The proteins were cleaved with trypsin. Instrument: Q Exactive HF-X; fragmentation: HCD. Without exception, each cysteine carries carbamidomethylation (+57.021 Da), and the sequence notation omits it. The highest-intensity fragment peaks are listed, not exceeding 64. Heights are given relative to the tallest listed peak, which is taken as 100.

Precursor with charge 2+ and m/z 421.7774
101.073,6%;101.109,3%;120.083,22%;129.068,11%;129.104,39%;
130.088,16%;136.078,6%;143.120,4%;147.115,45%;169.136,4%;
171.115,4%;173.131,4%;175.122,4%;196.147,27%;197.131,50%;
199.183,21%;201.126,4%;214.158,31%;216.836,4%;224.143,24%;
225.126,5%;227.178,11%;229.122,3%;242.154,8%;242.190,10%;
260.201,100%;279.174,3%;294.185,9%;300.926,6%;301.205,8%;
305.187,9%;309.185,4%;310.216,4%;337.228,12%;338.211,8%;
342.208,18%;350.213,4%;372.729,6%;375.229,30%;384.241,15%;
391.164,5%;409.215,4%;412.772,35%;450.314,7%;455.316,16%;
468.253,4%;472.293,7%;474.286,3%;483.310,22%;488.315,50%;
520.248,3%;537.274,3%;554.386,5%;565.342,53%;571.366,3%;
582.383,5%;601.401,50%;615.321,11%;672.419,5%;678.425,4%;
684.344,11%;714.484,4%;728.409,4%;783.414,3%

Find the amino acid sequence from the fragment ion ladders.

The precursor, m/z 421.7774 with charge state 2+, has neutral mass 841.540 Da.

y ladder, starting at 19.018 for water plus a proton, read from the C-terminus:
y1 147.115: +128.097 = K
y2 260.201: +113.086 = L/I
y3 375.229: +115.028 = D
y4 488.315: +113.086 = L/I
y5 601.401: +113.086 = L/I
y6 714.484: +113.083 = L/I
The gap from the last y ion to the whole peptide (MH+) is 128.06, which corresponds to Q

The matched peptide reads QIILDLK and has a calculated mass of 841.527 Da. Note that the steps do not separate L from I.

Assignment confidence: 99%
Peaks accounted for:
m/z 260.201: y2
m/z 565.342: b5-H2O
m/z 488.315: y4
m/z 601.401: y5
m/z 147.115: y1
m/z 129.104: y1-H2O
m/z 412.772: precursor-H2O^2
m/z 214.158: a2
m/z 375.229: y3
m/z 224.143: b2-H2O
m/z 199.183: int. II-CO
m/z 342.208: int. ILD
m/z 130.088: y1-NH3
m/z 337.228: b3-H2O
m/z 227.178: int. II
m/z 242.190: y2-H2O
m/z 301.205: y5^2
m/z 242.154: b2
m/z 338.211: b3-NH3
m/z 450.314: b4-H2O
m/z 101.073: a1
m/z 225.126: b2-NH3
m/z 678.425: b6-H2O
m/z 201.126: int. LD-CO
m/z 714.484: y6
m/z 229.122: int. LD
m/z 101.109: imm K
Likely also present: RGIGVVFQDFK, charge 3, m/z 422.58; its peaks: y2 294.185, b4 384.241, y3 409.215, b5 483.310, y4 537.274, b6 582.383, y5 684.344, y6 783.414